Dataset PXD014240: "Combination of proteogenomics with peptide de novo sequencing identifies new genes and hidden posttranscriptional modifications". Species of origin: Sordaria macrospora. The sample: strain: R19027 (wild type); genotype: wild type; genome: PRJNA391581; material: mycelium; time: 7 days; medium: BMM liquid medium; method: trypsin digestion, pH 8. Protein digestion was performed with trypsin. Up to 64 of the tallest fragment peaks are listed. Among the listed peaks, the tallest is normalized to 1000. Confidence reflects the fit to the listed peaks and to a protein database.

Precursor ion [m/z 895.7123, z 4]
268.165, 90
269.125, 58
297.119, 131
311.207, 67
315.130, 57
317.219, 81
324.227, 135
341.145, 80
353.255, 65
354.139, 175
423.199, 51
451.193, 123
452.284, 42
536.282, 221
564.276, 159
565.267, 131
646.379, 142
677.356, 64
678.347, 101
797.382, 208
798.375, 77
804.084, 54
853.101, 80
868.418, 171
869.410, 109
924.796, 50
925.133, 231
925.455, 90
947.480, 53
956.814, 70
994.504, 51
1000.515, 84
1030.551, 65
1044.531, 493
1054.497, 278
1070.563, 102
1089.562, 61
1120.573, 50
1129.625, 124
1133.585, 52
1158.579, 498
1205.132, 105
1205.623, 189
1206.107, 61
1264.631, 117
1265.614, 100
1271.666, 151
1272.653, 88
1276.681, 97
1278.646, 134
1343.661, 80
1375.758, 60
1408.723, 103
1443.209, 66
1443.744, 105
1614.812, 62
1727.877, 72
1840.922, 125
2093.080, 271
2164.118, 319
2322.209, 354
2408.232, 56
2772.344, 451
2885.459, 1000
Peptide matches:
- ENAGPLILSEFSGTAGSLKDAIHINPWDLTDVAK, 90%
Matched intensity: 63%
Cleavages seen: 16 of 33
Source protein: Trehalose-6-phosphate phosphatase (SMACR_07606, A0A8S9A197)
Position in protein: 617-650
Taxon: Sordaria macrospora
Fragment ions: {"268.165": "internal-GPL", "297.119": "b3-H2O", "315.130": "b3", "317.219": "y3", "324.227": "internal-PLI", "354.139": "b4-H2O", "451.193": "b5-H2O", "564.276": "b6-H2O", "565.267": "b6-NH3", "646.379": "y6", "677.356": "b7-H2O", "678.347": "b7-NH3", "924.796": "y26+++", "947.480": "y8", "994.504": "b20++", "1044.531": "y9", "1158.579": "y10", "1205.132": "y23++", "1205.623": "y23++ isotope", "1271.666": "y11", "1278.646": "y24++", "1408.723": "y12", "1443.209": "y27++", "1727.877": "b18-NH3", "2093.080": "y19", "2164.118": "y20", "2322.209": "y22", "2772.344": "y26", "2885.459": "y27"}